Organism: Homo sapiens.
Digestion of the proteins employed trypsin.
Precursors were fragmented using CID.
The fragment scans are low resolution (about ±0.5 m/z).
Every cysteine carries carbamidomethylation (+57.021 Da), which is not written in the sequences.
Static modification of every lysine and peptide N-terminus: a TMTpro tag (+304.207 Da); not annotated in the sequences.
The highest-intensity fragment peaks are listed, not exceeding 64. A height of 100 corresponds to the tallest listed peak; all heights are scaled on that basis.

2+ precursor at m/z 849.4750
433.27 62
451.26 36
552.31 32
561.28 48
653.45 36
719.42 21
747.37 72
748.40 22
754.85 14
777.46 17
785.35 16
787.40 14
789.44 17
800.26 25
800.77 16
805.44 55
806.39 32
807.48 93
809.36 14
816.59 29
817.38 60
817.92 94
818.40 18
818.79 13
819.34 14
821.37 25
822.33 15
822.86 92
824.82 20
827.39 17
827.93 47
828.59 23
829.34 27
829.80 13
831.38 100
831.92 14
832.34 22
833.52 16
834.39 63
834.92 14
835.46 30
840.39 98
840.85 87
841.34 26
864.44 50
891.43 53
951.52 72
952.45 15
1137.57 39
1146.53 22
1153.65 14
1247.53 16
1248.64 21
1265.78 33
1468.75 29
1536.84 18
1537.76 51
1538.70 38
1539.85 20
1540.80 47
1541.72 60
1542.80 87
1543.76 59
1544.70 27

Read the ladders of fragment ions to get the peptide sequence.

The precursor, m/z 849.4750 with charge state 2+, has neutral mass 1696.935 Da.

y ladder (C-terminus first), start = water + proton (19.018):
y1 451.26: +432.24 = K(+304.21)
y2 552.31: +101.05 = T
y3 653.45: +101.14 = T
y5 807.48: +154.03 = possibly G + P (order not shown)
y6 864.44: +56.96 = G
y7 951.52: +87.08 = S
y8 1137.57: +186.05 = W
y9 1265.78: +128.21 = Q
The gap from the last y ion to the whole peptide (MH+) is 432.16, which corresponds to Q with the terminal +304.21

Reading the b ions from the N-terminus, with a proton (1.007) as the start:
b1 433.27: +432.26 = Q with the terminal +304.21
b2 561.28: +128.01 = Q
b3 747.37: +186.09 = W
b4 834.39: +87.02 = S
b5 891.43: +57.04 = G
b ion 1146.53: +255.10 = possibly R + V (order not shown)
b ion 1247.53: +101.00 = T
MH+ - H2O - last b ion: 432.40 = K(+304.21)

Together the steps give QQWSG<154.03>TTK, with each open stretch written as its mass.

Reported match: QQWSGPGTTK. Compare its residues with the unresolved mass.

PG accounts for the 154.03 gap (calc. 154.074).
Its calculated mass is 1696.939 Da, and the precursor gives 1696.935.

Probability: 99%
Matched peaks: 451.26 -> y1, 552.31 -> y2, 653.45 -> y3, 807.48 -> y5, 864.44 -> y6, 951.52 -> y7, 1137.57 -> y8, 1265.78 -> y9, 433.27 -> b1, 561.28 -> b2, 747.37 -> b3, 834.39 -> b4, 891.43 -> b5, 1146.53 -> b8, 1247.53 -> b9, 789.44 -> y5-H2O, 1248.64 -> y9-NH3, 817.38 -> b4-NH3, 719.42 -> a3, 840.39 -> precursor-H2O²⁺, 748.40 -> b3 iso1, 952.45 -> y7 iso1